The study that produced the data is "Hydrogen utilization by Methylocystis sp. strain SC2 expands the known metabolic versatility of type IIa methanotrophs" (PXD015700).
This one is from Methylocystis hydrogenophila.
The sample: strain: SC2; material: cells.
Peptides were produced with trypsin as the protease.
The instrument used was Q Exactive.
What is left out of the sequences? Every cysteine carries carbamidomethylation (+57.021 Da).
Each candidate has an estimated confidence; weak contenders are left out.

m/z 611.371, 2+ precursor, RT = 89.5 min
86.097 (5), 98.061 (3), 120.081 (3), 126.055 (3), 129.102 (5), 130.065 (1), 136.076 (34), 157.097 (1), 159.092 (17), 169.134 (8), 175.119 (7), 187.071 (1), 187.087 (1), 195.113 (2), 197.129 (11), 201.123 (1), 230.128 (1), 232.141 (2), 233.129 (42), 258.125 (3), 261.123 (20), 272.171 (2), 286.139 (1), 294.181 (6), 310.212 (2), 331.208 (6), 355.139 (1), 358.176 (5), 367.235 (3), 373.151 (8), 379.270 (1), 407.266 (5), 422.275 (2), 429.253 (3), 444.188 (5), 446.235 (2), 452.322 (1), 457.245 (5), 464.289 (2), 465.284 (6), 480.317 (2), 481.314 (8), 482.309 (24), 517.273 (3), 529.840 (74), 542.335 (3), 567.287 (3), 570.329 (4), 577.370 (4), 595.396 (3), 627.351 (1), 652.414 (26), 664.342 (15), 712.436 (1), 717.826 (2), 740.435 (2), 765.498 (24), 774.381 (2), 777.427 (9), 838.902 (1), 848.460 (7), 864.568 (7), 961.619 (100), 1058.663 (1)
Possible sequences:
* YPPVLGIPPLR (0.99)
Modifications: none | Monoisotopic mass: 1220.7281 Da | Observed mass: 1220.727 Da | Order taken from the database: P8-L10
Annotated peaks: {"86.097": "immonium L/I", "136.076": "immonium Y", "169.134": "internal PV-CO", "175.119": "y(1)", "195.113": "internal PP", "197.129": "internal PV", "233.129": "a(2)", "261.123": "b(2)", "294.181": "internal PPV", "310.212": "internal PVL", "358.176": "b(3)", "367.235": "internal PVLG", "407.266": "internal PPVL", "429.253": "a(4)", "457.245": "b(4)", "464.289": "internal PPVLG", "465.284": "y(4)-NH3", "480.317": "internal PVLGI", "481.314": "y(9)^2+", "482.309": "y(4)", "529.840": "y(10)^2+", "542.335": "a(5)", "570.329": "b(5)", "577.370": "internal PPVLGI", "595.396": "y(5)", "627.351": "b(6)", "652.414": "y(6)", "712.436": "a(7)", "740.435": "b(7)", "765.498": "y(7)", "864.568": "y(8)", "961.619": "y(9)", "1058.663": "y(10)"}